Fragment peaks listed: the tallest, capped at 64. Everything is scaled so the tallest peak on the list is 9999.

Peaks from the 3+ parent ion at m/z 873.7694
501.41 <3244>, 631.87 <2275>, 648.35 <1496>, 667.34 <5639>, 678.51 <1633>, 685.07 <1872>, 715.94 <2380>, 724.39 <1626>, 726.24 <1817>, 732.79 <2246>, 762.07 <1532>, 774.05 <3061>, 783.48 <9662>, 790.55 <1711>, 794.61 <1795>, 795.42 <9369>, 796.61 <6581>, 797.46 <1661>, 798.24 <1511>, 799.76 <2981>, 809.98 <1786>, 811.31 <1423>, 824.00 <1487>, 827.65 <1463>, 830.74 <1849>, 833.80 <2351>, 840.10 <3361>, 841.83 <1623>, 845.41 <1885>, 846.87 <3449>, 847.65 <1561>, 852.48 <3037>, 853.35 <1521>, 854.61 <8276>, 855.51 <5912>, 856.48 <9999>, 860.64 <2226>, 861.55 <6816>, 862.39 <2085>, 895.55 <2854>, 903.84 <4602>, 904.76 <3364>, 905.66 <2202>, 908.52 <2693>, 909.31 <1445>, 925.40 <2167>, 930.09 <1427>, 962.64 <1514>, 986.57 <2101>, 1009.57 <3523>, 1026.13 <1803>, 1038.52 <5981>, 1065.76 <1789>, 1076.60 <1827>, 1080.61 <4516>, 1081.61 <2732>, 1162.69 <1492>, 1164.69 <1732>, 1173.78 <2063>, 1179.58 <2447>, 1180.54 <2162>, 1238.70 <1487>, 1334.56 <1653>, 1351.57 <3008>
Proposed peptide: NLNNM[Oxidation]YQSVVTASTATLFM[Oxidation]GGIVR
Certainty: 0.90
Modifications: oxidation on M5 and oxidation on M19
Calculated mass: 2618.2833 Da
Precursor error: +1.2 ppm
Share of listed intensity explained: 30%
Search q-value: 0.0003
Neutral mass: 2618.286 Da
Matched peaks:
b16++ 856.48
y7+ 795.42
b12-H2O++ 667.34
y10+ 1080.61
y9+ 1009.57
y5+ 501.41
b12+ 1351.57
y10+ 13C 1081.61
y8+ 908.52
b10+ 1179.58
b10+ 13C 1180.54
b18++ 986.57
b22++ 1173.78
b22-H2O++ or y11-NH3+ 1164.69
y6+ 648.35

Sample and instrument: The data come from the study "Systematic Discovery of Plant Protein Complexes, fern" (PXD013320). The sample material stems from Ceratopteris richardii. Sample conditions: run type: fraction series; material: frond extract; extract: native extract, size exclusion chromatography. Protein digestion was performed with trypsin. Acquisition instrument: Orbitrap Fusion. Fragments were measured at unit resolution, so match them within 0.5 m/z.